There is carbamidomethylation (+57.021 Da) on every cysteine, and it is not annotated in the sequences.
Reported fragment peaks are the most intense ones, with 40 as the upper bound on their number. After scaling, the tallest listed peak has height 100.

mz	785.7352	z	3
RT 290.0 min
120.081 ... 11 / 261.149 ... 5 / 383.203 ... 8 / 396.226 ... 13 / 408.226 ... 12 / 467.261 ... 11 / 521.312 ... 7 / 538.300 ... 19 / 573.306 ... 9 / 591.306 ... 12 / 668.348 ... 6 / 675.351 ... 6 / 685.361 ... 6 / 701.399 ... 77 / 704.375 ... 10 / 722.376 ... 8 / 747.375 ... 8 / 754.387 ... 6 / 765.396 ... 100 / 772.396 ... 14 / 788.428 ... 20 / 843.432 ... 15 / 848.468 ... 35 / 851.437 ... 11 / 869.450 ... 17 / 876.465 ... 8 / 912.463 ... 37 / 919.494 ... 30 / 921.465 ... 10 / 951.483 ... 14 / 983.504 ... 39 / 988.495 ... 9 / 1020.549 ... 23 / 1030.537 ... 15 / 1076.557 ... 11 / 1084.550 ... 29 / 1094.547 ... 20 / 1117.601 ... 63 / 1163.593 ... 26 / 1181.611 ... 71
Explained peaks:
  408.226 y4
  521.312 y5 +I
  668.348 y6 +M(+15.99)
  765.396 y7 +P
  383.203 y7(2+)
  912.463 y8 +F
  983.504 y9 +A
  1084.550 y10 +T
  1181.611 y11 +P
  591.306 y11(2+)
  573.306 b6
  772.396 b8 +QA
  843.432 b9 +A
  701.399 y7-64
  848.468 y8-64
  1020.549 y10-64
  1117.601 y11-64
  1163.593 y11-18
  754.387 b8-18
  396.226 internal PAVQ
  467.261 internal PAVQA
  538.300 internal PAVQAA
  120.081 immonium F
Putative peptide: SAFPAVQAAPSFPTAFPM(+15.99)IFGGK
Probability correct: 99%
Molecular formula: C112H163N25O29S
Explained intensity: 75%
Cleavages seen: 11 of 22
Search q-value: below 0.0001
Observed mass: 2354.184 Da
Residues the ladder does not order: S1-V6, Q7-A8, P10-F12, F20-K23

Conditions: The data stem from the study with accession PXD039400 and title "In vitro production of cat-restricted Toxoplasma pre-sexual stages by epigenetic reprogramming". Species in the dataset: Homo sapiens and Toxoplasma gondii RH. Peptides were produced with trypsin as the protease. The instrument in this experiment was Q Exactive HF.